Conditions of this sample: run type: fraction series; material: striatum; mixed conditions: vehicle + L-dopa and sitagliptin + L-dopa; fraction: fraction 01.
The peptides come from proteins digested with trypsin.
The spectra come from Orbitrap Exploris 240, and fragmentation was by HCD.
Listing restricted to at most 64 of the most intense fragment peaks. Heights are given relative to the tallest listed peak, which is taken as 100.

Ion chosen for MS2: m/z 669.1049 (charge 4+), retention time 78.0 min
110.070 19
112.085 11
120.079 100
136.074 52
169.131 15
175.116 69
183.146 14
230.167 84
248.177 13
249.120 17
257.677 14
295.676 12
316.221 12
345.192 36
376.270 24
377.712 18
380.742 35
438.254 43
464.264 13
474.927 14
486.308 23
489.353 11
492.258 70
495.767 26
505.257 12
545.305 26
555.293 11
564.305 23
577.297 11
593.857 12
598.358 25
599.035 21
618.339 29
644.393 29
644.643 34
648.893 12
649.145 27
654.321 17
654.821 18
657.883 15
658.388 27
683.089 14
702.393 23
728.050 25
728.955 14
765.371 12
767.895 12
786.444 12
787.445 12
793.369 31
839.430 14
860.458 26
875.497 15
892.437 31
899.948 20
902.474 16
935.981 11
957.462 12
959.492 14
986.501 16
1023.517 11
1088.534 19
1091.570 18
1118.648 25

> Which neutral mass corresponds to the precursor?
By the relation M = (m/z − 1.00728) × 4, M is 2672.390 Da.

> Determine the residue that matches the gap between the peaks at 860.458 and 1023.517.
Peak-to-peak difference 163.059; matches tyrosine (Y), residue mass 163.063.

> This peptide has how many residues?
18 residues.

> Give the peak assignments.
112.085 is imm. R-NH3, 120.079 is imm. F, 136.074 is imm. Y, 175.116 is y1, 230.167 is intact tag, 316.221 is y3++, 345.192 is b1, 380.742 is y4++, 438.254 is y5++, 464.264 is a2, 474.927 is y9+++, 492.258 is b2, 495.767 is y6++, 505.257 is internal-YVEL, 577.297 is y7++, 702.393 is b4, 728.050 is y16+++, 767.895 is y10-NH3++, 860.458 is b6, 875.497 is y5, 899.948 is b13++, 935.981 is y13++, 957.462 is b14++, 986.501 is y14++, 1023.517 is b7, 1091.570 is y16++

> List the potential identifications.
[+229.1629]-DFPLTGYVELRYDDEVK[+229.1629]R (prob. 0.99)

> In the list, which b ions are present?
b1, b2, b4, b6, b7, b13 and b14.

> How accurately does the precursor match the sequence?
The error is -11.6 ppm, given a calculated m/z of 669.1127.

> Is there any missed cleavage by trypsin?
The enzyme failed to cut after R11 and K17, giving a count of 2.

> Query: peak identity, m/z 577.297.
Peak at m/z 577.297, assigned y7++: the last 7 residues (YDDEVKR), charge 2+.